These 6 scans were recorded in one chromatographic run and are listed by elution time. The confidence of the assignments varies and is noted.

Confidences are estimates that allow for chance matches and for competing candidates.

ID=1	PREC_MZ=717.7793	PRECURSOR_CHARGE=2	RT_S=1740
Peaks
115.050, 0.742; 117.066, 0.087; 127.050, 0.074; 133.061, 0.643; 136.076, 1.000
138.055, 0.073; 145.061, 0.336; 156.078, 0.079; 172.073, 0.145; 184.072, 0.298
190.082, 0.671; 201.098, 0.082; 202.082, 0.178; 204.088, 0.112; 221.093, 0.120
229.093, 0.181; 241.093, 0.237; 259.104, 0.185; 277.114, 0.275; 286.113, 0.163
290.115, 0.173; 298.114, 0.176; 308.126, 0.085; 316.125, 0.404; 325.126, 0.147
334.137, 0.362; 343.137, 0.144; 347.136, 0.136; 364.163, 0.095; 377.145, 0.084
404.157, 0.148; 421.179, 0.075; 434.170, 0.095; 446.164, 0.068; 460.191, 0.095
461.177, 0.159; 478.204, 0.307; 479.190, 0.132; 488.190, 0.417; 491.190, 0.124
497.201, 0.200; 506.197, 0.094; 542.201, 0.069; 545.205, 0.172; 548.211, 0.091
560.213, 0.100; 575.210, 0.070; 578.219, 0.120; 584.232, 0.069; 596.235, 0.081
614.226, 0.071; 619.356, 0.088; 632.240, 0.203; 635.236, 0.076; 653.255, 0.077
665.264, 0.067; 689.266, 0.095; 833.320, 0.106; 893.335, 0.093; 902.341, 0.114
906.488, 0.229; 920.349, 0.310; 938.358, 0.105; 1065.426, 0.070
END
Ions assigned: 115.050: b2, 117.066: int GS-CO, 127.050: int GS-H2O, 133.061: y2, 136.076: Y immonium, 145.061: int GS, 172.073: b3, 184.072: int GSG-H2O, 190.082: y3, 201.098: a4, 202.082: int GSG, 221.093: int GY, 229.093: b4, 259.104: y4-H2O, 277.114: y4, 286.113: b5, 290.115: int YGS-H2O, 308.126: int YGS, 316.125: y5-H2O, 325.126: b6-H2O, 334.137: y5, 343.137: b6, 478.204: a7, 479.190: y6-H2O, 488.190: b7-H2O, 497.201: y6, 506.197: b7, 545.205: b8-H2O, 584.232: y7, 632.240: b9-H2O, 653.255: y8-H2O, 689.266: b10-H2O, 833.320: b12-H2O, 920.349: b13-H2O, 938.358: b13
Interpretation: GGGGGGYGSGGSSYGSGGG
Match probability: 99%

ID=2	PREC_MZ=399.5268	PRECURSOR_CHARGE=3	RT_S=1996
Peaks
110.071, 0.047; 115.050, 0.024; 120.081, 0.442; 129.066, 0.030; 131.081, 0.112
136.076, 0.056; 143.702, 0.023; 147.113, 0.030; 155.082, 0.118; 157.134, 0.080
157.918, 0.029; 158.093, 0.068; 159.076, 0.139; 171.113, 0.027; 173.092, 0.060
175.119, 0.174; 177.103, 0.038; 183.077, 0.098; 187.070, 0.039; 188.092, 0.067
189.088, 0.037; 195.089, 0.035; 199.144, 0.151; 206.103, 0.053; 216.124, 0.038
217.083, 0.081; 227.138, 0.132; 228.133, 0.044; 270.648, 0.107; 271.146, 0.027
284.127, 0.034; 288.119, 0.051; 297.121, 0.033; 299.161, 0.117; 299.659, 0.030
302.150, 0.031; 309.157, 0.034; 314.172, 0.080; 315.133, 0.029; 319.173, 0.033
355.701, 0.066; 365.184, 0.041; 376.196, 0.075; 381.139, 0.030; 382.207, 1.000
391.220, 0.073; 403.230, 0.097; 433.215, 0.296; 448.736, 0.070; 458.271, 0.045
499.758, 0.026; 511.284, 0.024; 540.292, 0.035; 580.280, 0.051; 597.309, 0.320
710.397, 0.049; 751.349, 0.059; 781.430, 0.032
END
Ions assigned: 120.081: F immonium, 131.081: a2, 158.093: y1-NH3, 159.076: b2, 175.119: y1, 228.133: int LGG, 315.133: b4-H2O, 319.173: y3, 376.196: y4, 433.215: y5, 580.280: y6, 751.349: y9
Interpretation: SASSLGGGFGGGSR
Match probability: 99%

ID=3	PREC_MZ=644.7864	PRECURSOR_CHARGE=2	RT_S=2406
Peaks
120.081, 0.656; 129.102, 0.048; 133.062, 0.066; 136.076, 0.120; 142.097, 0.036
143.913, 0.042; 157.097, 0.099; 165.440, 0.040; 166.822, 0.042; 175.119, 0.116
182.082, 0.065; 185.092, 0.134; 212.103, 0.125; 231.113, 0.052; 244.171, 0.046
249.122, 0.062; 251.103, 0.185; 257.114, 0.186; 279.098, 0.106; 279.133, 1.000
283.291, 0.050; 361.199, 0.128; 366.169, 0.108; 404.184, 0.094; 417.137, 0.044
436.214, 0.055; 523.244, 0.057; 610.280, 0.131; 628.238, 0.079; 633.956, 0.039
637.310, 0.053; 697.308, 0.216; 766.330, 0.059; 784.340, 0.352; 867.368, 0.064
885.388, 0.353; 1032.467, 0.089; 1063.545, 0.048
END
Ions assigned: 120.081: F immonium, 175.119: y1, 231.113: int FT-H2O, 249.122: int FT, 257.114: b2, 404.184: b3, 436.214: y4, 523.244: y5, 610.280: y6, 697.308: y7, 766.330: b7, 784.340: y8, 867.368: y9-H2O, 885.388: y9, 1032.467: y10
Interpretation: (+27.99)-EVFTSSSSSSSR
Match probability: 85%

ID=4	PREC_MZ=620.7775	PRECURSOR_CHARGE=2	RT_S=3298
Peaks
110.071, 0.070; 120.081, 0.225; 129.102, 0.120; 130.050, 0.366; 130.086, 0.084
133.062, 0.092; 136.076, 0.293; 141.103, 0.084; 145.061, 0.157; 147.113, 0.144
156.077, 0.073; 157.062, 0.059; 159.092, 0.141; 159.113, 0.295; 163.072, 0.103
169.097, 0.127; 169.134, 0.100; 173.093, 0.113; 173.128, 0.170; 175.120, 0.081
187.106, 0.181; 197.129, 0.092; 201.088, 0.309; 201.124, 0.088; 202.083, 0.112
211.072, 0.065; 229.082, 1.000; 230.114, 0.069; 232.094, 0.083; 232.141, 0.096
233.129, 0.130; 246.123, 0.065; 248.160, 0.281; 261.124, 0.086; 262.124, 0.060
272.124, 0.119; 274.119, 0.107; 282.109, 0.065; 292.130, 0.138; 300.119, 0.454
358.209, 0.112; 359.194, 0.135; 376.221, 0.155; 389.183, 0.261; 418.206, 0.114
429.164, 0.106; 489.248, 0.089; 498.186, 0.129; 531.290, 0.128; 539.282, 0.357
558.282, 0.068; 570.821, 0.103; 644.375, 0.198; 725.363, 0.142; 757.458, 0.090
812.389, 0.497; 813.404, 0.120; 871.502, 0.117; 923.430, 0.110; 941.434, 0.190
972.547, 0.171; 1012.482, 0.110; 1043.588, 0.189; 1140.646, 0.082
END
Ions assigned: 129.102: y1-H2O, 130.086: y1-NH3, 136.076: Y immonium, 147.113: y1, 159.092: W immonium, 201.088: a2, 211.072: b2-H2O, 229.082: b2, 230.114: int QT, 246.123: int SW-CO, 248.160: y2, 272.124: a3, 274.119: int SW, 282.109: b3-H2O, 292.130: int YQ, 300.119: b3, 358.209: y3-H2O, 359.194: y3-NH3, 376.221: y3, 429.164: b4, 498.186: b5-H2O, 539.282: y4, 725.363: y5, 812.389: y6, 923.430: y7-H2O, 941.434: y7, 1012.482: y8
Interpretation: (+27.99)-AEAESWYQTK
Match probability: 85%

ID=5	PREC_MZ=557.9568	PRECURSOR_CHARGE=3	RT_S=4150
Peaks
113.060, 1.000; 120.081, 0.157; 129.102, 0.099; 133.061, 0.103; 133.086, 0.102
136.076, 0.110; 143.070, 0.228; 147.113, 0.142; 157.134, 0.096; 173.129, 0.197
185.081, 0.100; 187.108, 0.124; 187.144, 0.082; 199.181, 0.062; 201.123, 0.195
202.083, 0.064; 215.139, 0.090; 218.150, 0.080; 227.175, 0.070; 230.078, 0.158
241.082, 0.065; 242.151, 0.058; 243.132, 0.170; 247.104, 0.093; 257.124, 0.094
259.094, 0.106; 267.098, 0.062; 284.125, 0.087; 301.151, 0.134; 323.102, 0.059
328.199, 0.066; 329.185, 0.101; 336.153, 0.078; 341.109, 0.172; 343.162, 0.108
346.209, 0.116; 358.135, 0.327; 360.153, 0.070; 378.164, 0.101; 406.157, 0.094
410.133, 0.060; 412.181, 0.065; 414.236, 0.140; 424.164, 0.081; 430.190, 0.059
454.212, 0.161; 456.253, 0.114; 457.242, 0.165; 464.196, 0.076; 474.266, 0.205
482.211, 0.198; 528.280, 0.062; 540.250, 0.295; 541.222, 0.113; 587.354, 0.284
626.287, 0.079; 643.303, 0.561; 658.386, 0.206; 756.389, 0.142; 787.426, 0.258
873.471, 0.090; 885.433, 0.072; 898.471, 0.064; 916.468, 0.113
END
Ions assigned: 129.102: y1-H2O, 147.113: y1, 201.123: y2-NH3, 218.150: y2, 284.125: b2-NH3, 301.151: b2, 328.199: y3-H2O, 329.185: y3-NH3, 343.162: int LND, 346.209: y3, 414.236: b3, 456.253: y4-H2O, 457.242: y4-NH3, 474.266: y4, 528.280: b4, 587.354: y5, 626.287: b5-NH3, 643.303: b5, 658.386: y6, 756.389: b6, 787.426: y7, 885.433: b7, 898.471: y8-H2O, 916.468: y8
Interpretation: NK(+58.01)LNDLEEALQQAK
Match probability: 70%

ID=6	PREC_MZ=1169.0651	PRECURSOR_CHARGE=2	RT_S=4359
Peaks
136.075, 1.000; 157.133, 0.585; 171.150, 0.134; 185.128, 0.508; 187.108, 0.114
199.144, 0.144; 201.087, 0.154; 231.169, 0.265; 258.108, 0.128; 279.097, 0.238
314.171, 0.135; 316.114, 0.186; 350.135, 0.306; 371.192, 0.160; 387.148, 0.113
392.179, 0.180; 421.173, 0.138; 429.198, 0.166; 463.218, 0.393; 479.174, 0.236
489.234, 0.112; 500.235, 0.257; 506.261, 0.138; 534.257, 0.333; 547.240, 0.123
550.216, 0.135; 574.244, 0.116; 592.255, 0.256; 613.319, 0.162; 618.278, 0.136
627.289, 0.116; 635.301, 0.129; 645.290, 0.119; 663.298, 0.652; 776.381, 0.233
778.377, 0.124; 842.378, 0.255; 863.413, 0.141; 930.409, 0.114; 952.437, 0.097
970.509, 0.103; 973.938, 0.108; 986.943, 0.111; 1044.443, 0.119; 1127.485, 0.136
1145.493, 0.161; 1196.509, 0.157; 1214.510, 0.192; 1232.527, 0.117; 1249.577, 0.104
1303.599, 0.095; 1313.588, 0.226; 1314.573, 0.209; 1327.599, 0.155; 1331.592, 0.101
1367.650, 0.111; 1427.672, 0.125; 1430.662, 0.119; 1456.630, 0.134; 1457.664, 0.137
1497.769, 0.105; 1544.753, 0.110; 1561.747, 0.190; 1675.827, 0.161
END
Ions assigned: 136.075: Y immonium, 157.133: a2, 185.128: b2, 231.169: y2, 314.171: int AEL, 316.114: int DAE, 350.135: int YDA, 392.179: int LYD, 429.198: int DAEL, 463.218: b4, 479.174: int YDAE, 506.261: a5, 534.257: b5, 635.301: a6, 645.290: b6-H2O, 663.298: b6, 776.381: b7, 863.413: b8, 970.509: y9, 1561.747: y14
Interpretation: ALYDAELSQM(+15.99)QTHISDTSVVL
Match probability: 90%

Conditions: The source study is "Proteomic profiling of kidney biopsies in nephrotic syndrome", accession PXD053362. Derived from Homo sapiens. Experimental condition: material: laser-microdissected kidney biopsy tissue (FFPE); clinical group: idiopathic nephrotic syndrome. The proteins were cleaved with trypsin. Which instrument and fragmentation? Orbitrap Exploris 480 and HCD.